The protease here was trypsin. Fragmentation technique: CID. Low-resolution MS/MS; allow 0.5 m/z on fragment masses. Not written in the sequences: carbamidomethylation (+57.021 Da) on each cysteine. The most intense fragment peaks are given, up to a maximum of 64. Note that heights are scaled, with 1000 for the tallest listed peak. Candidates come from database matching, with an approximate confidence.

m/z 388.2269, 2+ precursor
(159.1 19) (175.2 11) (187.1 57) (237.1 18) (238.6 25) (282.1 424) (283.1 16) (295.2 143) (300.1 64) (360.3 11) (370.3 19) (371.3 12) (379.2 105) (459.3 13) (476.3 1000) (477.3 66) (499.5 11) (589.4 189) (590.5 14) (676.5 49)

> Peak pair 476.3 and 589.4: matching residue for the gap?
They sit 113.1 apart, and that matches leucine or isoleucine (L/I) (residue mass 113.1).

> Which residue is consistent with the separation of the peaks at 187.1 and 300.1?
The spacing comes out at 113.0. That corresponds to leucine or isoleucine (L/I), residue mass 113.1.

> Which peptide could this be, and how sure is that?
VSIPGFR
Posterior probability: 0.99

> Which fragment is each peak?
y1 175.2 | y4 476.3 | y4 2+ 238.6 | y5 589.4 | y5 2+ 295.2 | y6 676.5 | b2 187.1 | b3 300.1 | b3-H2O 282.1 | a2 159.1 | y4 M+1 477.3 | y5 M+1 590.5

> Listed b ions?
b2 and b3.

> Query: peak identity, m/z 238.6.
mz=238.6; ion=y4 2+; description=the last 4 residues (PGFR), charge 2+

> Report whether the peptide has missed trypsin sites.
No missed cleavages.

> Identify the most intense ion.
The peak at m/z 476.3 belongs to y4, i.e. the last 4 residues (PGFR), charge 1+.